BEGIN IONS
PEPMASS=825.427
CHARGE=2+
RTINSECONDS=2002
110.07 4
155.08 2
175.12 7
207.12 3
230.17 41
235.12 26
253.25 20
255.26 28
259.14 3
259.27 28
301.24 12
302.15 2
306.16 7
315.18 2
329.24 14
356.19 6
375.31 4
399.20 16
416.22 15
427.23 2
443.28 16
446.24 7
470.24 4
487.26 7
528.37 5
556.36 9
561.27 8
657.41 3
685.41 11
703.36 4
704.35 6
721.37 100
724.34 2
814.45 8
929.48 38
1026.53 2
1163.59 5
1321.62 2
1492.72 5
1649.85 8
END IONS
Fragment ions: 175.12 (y1) | 416.22 (y4) | 487.26 (y5) | 721.37 (y7) | 1321.62 (y12) | 329.24 (b1) | 443.28 (b2) | 556.36 (b3) | 685.41 (b4) | 814.45 (b5) | 929.48 (b6) | 1026.53 (b7) | 1163.59 (b8) | 302.15 (y3-NH3) | 399.20 (y4-NH3) | 470.24 (y5-NH3) | 703.36 (y7-H2O) | 704.35 (y7-NH3) | 301.24 (a1) | 528.37 (a3) | 657.41 (a4) | 1649.85 (prec) | 155.08 (int PG) | 207.12 (int PH-CO) | 235.12 (int PH) | 306.16 (int PHA) | 110.07 (immonium H) | 230.17 (tag ion)
Potential peptides:
- (tmt)-VNLEEDPHAPGSR (0.99)
Molecular formula: C67[13C]4H113N20[15N]O24; Calculated monoisotopic mass: 1648.8372 Da; Share of listed intensity explained: 77%; Bond coverage: 10 of 12; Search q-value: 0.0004; Taxon: Pisum sativum; Order taken from the database: P10-S12

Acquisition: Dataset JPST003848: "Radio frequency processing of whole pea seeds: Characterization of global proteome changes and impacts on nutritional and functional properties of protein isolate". Organism: Lathyrus oleraceus subsp. oleraceus. Sample conditions: material: seed protein isolate. Protease used: trypsin. Source instrument: Q Exactive.